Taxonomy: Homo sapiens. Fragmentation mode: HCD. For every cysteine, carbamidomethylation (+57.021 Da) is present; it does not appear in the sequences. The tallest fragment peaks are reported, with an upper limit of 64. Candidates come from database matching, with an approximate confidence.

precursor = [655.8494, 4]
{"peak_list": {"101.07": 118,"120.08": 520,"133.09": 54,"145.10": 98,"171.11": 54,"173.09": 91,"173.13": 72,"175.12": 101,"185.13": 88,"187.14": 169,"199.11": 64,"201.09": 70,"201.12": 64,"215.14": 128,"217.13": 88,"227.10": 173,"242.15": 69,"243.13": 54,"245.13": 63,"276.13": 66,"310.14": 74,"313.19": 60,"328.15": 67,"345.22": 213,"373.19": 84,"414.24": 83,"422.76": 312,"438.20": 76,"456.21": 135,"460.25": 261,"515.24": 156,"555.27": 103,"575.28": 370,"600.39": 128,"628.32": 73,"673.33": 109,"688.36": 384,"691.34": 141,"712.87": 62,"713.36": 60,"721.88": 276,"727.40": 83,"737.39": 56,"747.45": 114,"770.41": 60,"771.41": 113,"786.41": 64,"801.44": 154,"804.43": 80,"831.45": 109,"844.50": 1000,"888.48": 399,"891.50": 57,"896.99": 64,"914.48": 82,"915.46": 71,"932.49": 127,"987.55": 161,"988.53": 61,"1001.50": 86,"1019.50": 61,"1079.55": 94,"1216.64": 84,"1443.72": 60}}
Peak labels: 175.12 y1, 345.22 y3, 460.25 y4, 575.28 y5, 688.36 y6, 801.44 y7, 888.48 y8, 987.55 y9, 1216.64 y11, 721.88 y13++, 771.41 y14++, 173.09 b2, 691.34 b7, 804.43 b8, 932.49 b9, 1079.55 b10, 712.87 y13-H2O++, 713.36 y13-NH3++, 673.33 b7-H2O, 786.41 b8-H2O, 914.48 b9-H2O, 915.46 b9-NH3, 145.10 a2, 171.11 internal GL, 173.13 internal SL-CO, 185.13 internal AL, 199.11 internal PE-CO, 201.12 internal SL, 227.10 internal PE, 242.15 internal LQ, 276.13 internal QF, 310.14 internal PET-H2O, 313.19 internal QAL, 328.15 internal PET, 456.21 internal PETQ, 101.07 immonium Q, 120.08 immonium F
Peptide: TATFAQALQFVPETQVSLLDN(+0.98)GLR (99%)
Modifications: deamidation on N21; Elemental formula: C117H186N30O38; Error: +5.4 ppm; Intensity explained: 60%; Protein: Cytochrome b-c1 complex subunit 1, mitochondrial (UQCRC1, P31930); Protein positions: 35-58; Precursor neutral mass: 2619.368 Da; Order not fixed by the main ion series: T1-A2, T3-A7, P12-E13, T14-Q15, G22-L23